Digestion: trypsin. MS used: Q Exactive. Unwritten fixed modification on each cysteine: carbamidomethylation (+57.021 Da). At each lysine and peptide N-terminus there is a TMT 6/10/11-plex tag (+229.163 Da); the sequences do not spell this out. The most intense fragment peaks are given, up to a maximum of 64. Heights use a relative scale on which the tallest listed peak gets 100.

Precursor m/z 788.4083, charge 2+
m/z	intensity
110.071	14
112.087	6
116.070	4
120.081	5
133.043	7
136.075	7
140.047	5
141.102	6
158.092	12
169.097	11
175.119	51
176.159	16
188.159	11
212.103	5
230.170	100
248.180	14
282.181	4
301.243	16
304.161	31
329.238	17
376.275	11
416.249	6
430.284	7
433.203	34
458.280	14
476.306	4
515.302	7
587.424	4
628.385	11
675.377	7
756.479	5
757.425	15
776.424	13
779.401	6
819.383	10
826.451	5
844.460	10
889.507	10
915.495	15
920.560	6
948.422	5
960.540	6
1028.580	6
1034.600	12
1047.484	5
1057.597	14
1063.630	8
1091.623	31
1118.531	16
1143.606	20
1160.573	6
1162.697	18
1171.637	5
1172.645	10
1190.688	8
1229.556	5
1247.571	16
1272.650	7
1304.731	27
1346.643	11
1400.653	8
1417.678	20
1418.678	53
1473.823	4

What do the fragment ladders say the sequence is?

The precursor, m/z 788.4083 with charge state 2+, has neutral mass 1574.802 Da.

y series, reading in from the C-terminus, initial value water plus a proton (19.018):
y1 175.119: +156.101 = R
y2 304.161: +129.042 = E
y3 433.203: +129.042 = E
y ion 819.383: +386.180 = a gap, not read here
y ion 948.422: +129.039 = E
y ion 1118.531: +170.109 = a gap, perhaps A + V, or G + L/I
y ion 1247.571: +129.040 = E
The gap from the last y ion to the whole peptide (MH+) is 328.24, which corresponds to V with the terminal +229.16

b ions read from the N-terminal end; the starting point is a proton (1.007):
b1 329.238: +328.231 = V with the terminal +229.16
b2 458.280: +129.042 = E
b3 515.302: +57.022 = G
b4 628.385: +113.083 = L/I
b5 757.425: +129.040 = E
b6 844.460: +87.035 = S
b7 915.495: +71.035 = A
b8 1028.580: +113.085 = L/I
b9 1143.606: +115.026 = D
b10 1272.650: +129.044 = E
The last b ion falls 285.15 short of MH+ minus water, which corresponds to a gap, perhaps E + R, or V + W

The spectrum matches VEGLESALDEER, whose calculated mass is 1574.799 Da. The ladders do not distinguish L from I.

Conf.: 99%
Annotation:
175.119 y1
304.161 y2
433.203 y3
819.383 y7
948.422 y8
1118.531 y10
1247.571 y11
329.238 b1
458.280 b2
515.302 b3
628.385 b4
757.425 b5
844.460 b6
915.495 b7
1028.580 b8
1143.606 b9
1272.650 b10
158.092 y1-NH3
1229.556 y11-H2O
826.451 b6-H2O
301.243 a1
430.284 a2
779.401 precursor-H2O^2
112.087 imm. R-NH3
230.170 whole tag